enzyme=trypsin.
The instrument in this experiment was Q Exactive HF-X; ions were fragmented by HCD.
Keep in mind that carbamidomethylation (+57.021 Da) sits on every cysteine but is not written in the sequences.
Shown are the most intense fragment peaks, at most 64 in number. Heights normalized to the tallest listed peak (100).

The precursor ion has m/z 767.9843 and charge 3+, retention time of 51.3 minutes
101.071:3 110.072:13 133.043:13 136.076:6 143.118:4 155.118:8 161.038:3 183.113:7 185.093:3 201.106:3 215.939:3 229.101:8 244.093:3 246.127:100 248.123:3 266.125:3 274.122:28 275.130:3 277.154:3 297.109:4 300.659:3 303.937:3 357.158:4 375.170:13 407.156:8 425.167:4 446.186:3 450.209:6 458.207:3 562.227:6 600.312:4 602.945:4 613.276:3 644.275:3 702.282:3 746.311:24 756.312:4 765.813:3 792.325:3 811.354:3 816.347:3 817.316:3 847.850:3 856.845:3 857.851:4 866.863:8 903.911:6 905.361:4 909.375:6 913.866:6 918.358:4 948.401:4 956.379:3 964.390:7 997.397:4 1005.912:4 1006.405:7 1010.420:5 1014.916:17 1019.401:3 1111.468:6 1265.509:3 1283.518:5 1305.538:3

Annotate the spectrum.
297.11: y2, 425.17: y3, 562.23: y4, 746.31: y6, 909.38: y7, 1010.42: y8, 1111.47: y9, 1305.54: y11, 792.33: y13 2+, 856.85: y14 2+, 913.87: y15 2+, 964.39: y16 2+, 1014.92: y17 2+, 274.12: b2, 375.17: b3, 997.40: b8, 407.16: y3-H2O, 446.19: y7-H2O 2+, 644.28: y11-H2O 2+, 905.36: y15-NH3 2+, 1005.91: y17-H2O 2+, 1006.41: y17-NH3 2+, 357.16: b3-H2O, 458.21: b4-H2O, 702.28: b6-NH3, 133.04: a1, 246.13: a2, 185.09: PS internal, 244.09: NE internal, 266.13: HQ internal, 450.21: PSHQ internal, 613.28: PSHQY internal, 101.07: immonium Q, 110.07: immonium H, 136.08: immonium Y

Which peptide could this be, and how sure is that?
  CLTTNEYDGHTTYPSHQYD (0.99)